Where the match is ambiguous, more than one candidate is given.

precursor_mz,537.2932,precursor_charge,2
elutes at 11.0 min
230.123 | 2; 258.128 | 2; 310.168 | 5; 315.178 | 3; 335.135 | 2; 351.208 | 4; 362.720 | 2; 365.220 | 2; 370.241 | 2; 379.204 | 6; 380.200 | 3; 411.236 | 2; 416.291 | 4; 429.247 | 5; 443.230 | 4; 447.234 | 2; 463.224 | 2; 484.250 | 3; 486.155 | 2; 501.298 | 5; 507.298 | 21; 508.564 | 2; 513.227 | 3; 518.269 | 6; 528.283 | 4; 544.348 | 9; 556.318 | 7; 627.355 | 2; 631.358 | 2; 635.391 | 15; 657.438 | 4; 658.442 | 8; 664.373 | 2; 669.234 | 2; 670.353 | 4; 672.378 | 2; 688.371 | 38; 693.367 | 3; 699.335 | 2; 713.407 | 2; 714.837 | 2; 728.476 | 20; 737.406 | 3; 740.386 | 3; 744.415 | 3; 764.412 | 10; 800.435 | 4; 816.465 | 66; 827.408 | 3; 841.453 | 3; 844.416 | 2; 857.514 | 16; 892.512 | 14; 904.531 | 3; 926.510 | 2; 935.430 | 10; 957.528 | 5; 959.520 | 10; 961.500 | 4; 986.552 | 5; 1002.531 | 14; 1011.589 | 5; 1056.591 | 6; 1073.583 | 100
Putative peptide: AWKGIAHKY - 99%
Molecular formula: C52H76N14O11
Calculated monoisotopic mass: 1072.5818 Da
Precursor mass error: -9.3 ppm
Cleavages seen: 8 of 8
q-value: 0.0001
Taxon: Homo sapiens
Precursor neutral mass: 1072.572 Da
Residues whose order the peaks leave open: none
Annotation:
precursor	1073.583
y7	816.465
y6	688.371
y8	1002.531
b8	892.512
b7	764.412
b5	556.318
internal GIAH	379.204
y4	518.269
y2	310.168
precursor-H2O^2	528.283
b4	443.230
b2	258.128
internal KGIA	370.241
y5	631.358
b6	627.355
y3	447.234
a2	230.123

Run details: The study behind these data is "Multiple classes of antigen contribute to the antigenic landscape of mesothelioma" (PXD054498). Species of origin: Homo sapiens. Sample conditions: material: pleural effusion cells; clinical group: epithelioid malignant pleural mesothelioma; extract: HLA class I peptides (W6/32 immunoprecipitation). The spectra come from peptides that were not subjected to protease digestion. Instrument = Bruker Daltonics timsTOF series.